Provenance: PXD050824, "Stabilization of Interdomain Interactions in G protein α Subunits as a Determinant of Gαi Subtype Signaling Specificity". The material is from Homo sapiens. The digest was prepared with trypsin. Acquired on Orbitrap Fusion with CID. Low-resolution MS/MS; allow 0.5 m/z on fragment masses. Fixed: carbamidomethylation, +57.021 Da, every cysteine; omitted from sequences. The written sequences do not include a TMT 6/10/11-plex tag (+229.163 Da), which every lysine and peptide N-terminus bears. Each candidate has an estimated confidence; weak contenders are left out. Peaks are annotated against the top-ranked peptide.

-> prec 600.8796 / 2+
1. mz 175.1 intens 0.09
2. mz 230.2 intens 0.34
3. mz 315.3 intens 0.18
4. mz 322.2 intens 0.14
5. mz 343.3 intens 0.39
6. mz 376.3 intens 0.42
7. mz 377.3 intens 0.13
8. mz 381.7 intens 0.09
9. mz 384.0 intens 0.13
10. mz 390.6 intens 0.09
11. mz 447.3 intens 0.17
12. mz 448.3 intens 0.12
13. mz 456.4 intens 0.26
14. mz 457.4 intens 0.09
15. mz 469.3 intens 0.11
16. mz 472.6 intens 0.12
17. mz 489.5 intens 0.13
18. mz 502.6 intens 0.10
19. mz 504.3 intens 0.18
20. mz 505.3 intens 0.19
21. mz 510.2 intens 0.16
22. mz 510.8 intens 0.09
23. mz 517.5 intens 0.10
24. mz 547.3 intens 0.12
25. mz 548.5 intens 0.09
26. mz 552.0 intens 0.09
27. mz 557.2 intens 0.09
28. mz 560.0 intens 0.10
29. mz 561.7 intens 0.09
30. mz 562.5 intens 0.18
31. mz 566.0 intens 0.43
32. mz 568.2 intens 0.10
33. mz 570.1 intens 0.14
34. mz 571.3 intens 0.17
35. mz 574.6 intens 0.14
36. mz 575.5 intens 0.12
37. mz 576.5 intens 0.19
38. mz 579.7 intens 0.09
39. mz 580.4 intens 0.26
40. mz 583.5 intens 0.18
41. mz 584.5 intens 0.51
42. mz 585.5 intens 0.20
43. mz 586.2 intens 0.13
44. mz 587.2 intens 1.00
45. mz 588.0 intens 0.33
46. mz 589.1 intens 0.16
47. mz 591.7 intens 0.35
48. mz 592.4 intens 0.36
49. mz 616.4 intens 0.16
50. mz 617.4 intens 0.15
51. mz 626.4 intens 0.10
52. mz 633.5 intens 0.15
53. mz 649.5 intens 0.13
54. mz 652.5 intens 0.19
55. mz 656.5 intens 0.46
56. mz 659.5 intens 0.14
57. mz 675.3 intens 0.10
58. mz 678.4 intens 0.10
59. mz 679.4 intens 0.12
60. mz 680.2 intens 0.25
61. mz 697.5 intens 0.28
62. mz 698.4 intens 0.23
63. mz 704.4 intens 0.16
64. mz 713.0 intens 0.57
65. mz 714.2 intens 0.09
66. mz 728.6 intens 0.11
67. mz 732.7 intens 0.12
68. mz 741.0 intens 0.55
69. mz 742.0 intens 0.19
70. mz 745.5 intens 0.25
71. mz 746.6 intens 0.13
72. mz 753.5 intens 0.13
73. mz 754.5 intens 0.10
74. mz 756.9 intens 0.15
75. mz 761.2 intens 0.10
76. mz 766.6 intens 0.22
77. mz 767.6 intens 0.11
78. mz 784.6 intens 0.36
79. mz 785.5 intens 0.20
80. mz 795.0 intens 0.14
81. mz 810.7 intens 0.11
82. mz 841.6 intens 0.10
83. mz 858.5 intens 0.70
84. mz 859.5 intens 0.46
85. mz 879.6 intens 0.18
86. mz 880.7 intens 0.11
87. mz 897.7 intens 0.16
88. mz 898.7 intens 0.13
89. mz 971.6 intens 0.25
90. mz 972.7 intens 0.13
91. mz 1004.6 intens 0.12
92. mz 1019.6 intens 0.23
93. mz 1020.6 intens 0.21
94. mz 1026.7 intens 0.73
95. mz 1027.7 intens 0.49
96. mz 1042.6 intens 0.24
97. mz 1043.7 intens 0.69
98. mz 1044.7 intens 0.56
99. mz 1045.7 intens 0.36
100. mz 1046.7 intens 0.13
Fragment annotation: 175.1 -> y1+ +R, 504.3 -> y4+ +SLE, 617.4 -> y5+ +L, 745.5 -> y6+ +Q, 858.5 -> y7+ +L, 343.3 -> b1+ +L, 456.4 -> b2+ +L, 584.5 -> b3+ +Q, 697.5 -> b4+ +L, 784.6 -> b5+ +S, 897.7 -> b6+ +L, 1026.7 -> b7+ +E, 766.6 -> b5-H2O+, 879.6 -> b6-H2O+, 315.3 -> a1+, 591.7 -> precursor-H2O++, 457.4 -> b2+ isotope, 585.5 -> b3+ isotope, 746.6 -> y6+ isotope, 785.5 -> b5+ isotope, 859.5 -> y7+ isotope, 1027.7 -> b7+ isotope
Candidate: LLQLSLER (prob. 0.90) / LLQLSIER (prob. 0.05)
Mass alone cannot separate the I and L versions.
PTMs: only the fixed ones | Theoretical neutral mass: 1199.7441 Da | Bonds covered: 7 of 7 | Observed mass: 1199.745 Da | Residues whose order the peaks leave open: none